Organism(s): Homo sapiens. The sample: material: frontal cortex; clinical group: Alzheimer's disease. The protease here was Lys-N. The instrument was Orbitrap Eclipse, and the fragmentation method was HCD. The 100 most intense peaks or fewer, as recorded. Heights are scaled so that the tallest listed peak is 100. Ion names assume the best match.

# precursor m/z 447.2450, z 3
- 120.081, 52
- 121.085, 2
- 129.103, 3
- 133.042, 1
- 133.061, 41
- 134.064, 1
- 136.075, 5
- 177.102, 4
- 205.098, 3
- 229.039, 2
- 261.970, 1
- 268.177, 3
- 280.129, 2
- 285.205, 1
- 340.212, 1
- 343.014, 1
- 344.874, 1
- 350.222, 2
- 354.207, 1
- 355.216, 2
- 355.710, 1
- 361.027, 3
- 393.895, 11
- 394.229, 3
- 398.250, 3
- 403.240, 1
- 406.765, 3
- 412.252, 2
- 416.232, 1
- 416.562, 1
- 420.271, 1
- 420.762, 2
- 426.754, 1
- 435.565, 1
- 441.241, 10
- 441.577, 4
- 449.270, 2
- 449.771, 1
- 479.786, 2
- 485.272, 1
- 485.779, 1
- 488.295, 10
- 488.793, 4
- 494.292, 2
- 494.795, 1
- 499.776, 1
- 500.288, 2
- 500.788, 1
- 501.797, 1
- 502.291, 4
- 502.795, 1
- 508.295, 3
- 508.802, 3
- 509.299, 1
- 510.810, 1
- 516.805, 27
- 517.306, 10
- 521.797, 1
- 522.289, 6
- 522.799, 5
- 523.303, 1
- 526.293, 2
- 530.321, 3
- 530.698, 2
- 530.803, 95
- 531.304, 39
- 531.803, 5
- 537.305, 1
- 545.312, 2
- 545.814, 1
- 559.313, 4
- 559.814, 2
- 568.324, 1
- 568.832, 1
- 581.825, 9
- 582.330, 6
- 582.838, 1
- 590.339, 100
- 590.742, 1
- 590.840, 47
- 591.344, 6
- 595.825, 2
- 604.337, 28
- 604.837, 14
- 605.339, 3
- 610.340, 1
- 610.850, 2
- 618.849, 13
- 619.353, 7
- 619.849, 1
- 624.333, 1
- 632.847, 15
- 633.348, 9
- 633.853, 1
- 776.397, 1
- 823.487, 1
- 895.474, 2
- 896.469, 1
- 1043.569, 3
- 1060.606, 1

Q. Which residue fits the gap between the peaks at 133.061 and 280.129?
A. The spacing of 147.068 matches phenylalanine (F), whose residue mass is 147.068.

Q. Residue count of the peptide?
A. Peptide length = 12 residues.

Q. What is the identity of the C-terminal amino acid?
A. Glycine, G.

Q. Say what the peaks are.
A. b_9 2+ at 530.803 | immonium F at 120.081 | y_2 at 133.061 | b_9 2+ M+1 at 531.304 | b_10 2+ at 604.337 | b_11 2+ at 632.847 | b_10 2+ M+1 at 604.837 | parent-H2O 3+ at 441.241 | b_11 2+ M+1 at 633.348 | b_9-NH3 2+ at 522.289 | immonium Y at 136.075 | b_9 2+ M+2 at 531.803 | b_8 2+ at 502.291 | parent-H2O 3+ M+1 at 441.577 | internal-GF-CO at 177.102 | b_10 2+ M+2 at 605.339 | b_9-NH3 at 1043.569 | internal-GF at 205.098 | b_2-NH3 at 268.177 | b_7 2+ at 420.762 | immonium F M+1 at 121.085 | b_10-NH3 2+ at 595.825 | b_7-NH3 2+ at 412.252 | y_3 at 280.129 | b_6-H2O 2+ at 355.216 | b_9-H2O 2+ at 521.797 | b_9 at 1060.606 | b_8 2+ M+1 at 502.795 | b_7-NH3 at 823.487 | b_2 at 285.205 | b_11 2+ M+2 at 633.853 | y_2 M+1 at 134.064 | b_6-NH3 2+ at 355.710 | b_11-NH3 2+ at 624.333

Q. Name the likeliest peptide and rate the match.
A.
  KRQGRTLYGFGG, high, 99%

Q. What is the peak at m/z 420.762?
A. m/z 420.762 represents b_7 2+, namely the first 7 residues (KRQGRTL), charge 2+.

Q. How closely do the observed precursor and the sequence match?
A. Error -1.9 ppm vs. calculated m/z 447.2458.